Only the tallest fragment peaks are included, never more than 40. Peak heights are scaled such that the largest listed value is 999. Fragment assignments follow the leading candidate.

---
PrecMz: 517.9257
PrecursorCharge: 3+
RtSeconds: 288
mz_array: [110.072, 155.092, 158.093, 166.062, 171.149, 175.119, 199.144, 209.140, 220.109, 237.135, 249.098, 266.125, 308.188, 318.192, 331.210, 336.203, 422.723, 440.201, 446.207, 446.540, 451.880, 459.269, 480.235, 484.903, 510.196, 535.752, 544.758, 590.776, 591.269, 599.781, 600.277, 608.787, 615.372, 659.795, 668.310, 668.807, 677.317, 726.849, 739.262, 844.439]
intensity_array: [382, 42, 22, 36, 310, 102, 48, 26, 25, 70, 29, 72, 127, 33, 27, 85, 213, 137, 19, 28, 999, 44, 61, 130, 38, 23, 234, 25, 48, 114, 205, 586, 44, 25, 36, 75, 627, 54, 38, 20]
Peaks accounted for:
- y1 +R, 175.12
- y3 +GV, 331.21
- y4 +Q, 459.27
- y5 +R, 615.37
- y5^2+, 308.19
- y7 +ND, 844.44
- y7^2+, 422.72
- y8^2+ +D, 480.24
- y9^2+ +E, 544.76
- y10^2+ +Q, 608.79
- y11^2+ +H, 677.32
- y11^3+, 451.88
- y12^2+ +V, 726.85
- y12^3+, 484.90
- b2 +VV, 199.14
- b3 +H, 336.20
- y1-NH3, 158.09
- y9-H2O^2+, 535.75
- y10-H2O^2+, 599.78
- y10-NH3^2+, 600.28
- y11-H2O^2+, 668.31
- y11-NH3^2+, 668.81
- b3-H2O, 318.19
- a2, 171.15
- int VH-CO, 209.14
- int VH, 237.14
- int HQ, 266.13
- int HQED, 510.20
- immonium H, 110.07
Best hit: VVHQEDNDRQGVR
Reliability: confident, 99%
PTMs: none
Calculated monoisotopic mass: 1550.7550 Da
Mass error: +0.2 ppm
Backbone bonds with an ion: 10 of 12
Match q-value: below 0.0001
Species: Frankia alni

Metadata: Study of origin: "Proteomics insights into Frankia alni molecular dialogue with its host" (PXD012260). Species: Frankia alni ACN14a. The sample: strain: ACN14a. Protease used: trypsin. Instrument used: Q Exactive.